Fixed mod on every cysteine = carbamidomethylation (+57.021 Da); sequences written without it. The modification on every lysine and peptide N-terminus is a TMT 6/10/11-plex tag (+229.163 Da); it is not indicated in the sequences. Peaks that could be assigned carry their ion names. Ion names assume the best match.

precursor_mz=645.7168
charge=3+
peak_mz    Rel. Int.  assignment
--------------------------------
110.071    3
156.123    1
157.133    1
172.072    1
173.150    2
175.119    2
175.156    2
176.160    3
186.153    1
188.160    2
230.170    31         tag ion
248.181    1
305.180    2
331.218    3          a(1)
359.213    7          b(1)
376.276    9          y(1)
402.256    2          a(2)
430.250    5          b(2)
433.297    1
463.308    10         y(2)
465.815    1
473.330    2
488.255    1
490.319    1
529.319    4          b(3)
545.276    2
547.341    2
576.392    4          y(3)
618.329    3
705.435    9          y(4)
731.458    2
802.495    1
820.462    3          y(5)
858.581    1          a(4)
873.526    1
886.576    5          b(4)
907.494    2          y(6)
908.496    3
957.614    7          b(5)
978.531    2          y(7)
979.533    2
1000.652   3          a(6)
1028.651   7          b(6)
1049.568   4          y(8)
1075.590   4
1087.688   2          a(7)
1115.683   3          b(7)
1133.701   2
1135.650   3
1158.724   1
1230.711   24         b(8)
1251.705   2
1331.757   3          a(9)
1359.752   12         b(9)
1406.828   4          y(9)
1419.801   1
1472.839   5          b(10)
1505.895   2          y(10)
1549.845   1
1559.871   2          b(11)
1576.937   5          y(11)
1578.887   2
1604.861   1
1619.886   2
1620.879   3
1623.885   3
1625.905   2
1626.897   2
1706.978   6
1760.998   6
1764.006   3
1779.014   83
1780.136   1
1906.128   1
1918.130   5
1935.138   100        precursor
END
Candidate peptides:
1. EAVKAASDELSK	99%
Modifications: only the fixed ones
Formula: C76[13C]12H150N17[15N]3O27
Matched intensity: 61%
Species: Homo sapiens
Precursor neutral mass: 1934.129 Da

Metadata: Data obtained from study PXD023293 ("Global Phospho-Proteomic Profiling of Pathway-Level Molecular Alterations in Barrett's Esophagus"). The sample analysed here came from Homo sapiens. The enzyme used for digestion was trypsin. Note that the instrument was Q Exactive HF-X. Fragments with a clear isotope pattern were recalculated as singly charged ions.